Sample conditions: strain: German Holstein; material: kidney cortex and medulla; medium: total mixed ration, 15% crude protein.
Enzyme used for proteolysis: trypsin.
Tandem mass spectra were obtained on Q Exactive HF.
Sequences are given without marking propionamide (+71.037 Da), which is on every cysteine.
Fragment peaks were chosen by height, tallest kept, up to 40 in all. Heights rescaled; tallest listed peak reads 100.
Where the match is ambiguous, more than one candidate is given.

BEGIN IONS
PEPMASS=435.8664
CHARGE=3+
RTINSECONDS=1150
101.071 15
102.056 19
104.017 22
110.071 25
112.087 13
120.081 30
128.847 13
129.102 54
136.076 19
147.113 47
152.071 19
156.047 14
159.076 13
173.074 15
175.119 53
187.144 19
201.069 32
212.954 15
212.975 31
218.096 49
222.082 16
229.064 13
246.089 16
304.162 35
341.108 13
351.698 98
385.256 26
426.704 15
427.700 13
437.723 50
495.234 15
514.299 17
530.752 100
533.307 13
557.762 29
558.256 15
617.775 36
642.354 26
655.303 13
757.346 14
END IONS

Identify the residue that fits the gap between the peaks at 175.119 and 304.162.
Spacing 129.043 -> glutamate (E), residue mass 129.043.

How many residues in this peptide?
11 residues long.

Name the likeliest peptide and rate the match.
ACADGDLREER - firm

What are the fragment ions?
imm. E = 102.06, imm. R-NH3 = 112.09, y1+ = 175.12, a2+ = 218.10, b2+ = 246.09, y2+ = 304.16, y5++ = 351.70, y7++ = 437.72, y8++ = 495.23, y9++ = 530.75, y10++ = 617.78

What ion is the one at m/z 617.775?
The peak at m/z 617.775 belongs to y10++, i.e. the last 10 residues (CADGDLREER), charge 2+.

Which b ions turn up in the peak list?
b2.

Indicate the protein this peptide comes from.
Malonate--CoA ligase ACSF3, mitochondrial (ACSF3, Q58DN7), residues 88 to 98.